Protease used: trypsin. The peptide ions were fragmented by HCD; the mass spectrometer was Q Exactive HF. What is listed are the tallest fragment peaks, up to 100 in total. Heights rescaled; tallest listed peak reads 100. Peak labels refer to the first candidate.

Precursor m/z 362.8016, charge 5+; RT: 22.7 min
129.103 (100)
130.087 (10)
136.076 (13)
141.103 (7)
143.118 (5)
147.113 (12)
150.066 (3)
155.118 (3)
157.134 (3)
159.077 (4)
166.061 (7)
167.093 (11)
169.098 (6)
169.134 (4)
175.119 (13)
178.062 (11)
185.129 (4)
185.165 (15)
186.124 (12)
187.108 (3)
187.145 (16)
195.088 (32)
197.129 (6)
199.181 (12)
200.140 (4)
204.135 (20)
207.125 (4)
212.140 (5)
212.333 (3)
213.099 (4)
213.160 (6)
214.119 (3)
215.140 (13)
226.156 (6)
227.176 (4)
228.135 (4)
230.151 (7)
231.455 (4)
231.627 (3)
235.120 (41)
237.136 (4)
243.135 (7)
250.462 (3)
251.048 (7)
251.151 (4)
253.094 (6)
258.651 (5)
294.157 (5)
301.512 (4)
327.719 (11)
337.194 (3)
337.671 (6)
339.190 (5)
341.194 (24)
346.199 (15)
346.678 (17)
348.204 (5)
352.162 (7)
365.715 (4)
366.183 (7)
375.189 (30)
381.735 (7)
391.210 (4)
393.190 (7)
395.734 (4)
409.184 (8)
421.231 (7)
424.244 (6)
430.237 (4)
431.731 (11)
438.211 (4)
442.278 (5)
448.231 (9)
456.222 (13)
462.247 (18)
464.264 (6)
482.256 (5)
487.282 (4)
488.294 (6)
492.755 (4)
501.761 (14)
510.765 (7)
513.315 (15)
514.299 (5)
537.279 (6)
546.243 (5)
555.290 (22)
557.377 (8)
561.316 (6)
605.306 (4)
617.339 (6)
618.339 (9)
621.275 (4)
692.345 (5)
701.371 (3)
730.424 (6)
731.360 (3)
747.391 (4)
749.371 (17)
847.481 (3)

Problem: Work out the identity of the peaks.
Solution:
y(1)	147.113
y(2)	204.135
y(3)	341.194
y(4)	456.222
y(5)	555.290
y(6)	692.345
y(6)^2	346.678
y(6)^3	231.455
y(7)	749.371
y(7)^2	375.189
y(7)^3	250.462
y(8)^2	431.731
y(9)^2	482.256
y(10)^2	510.765
b(2)	230.151
b(4)	464.264
b(6)^2	346.199
b(7)^2	395.734
b(8)	847.481
b(8)^2	424.244
y(1)-18	129.103
y(1)-17	130.087
y(2)-18	186.124
y(2)-17	187.108
y(4)-18	438.211
y(5)-18	537.279
y(6)-18^2	337.671
y(7)-18	731.360
y(7)-18^2	366.183
y(10)-18^2	501.761
b(2)-18	212.140
b(6)-18^2	337.194
internal GHV	294.157
internal PHI	348.204
internal HVD	352.162
internal GHVD	409.184
internal PHIN	462.247
internal PHINV	561.316
internal PHINVG	618.339

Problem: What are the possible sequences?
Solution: {"TKPHINVGTIGHVDHGK": "near certain"}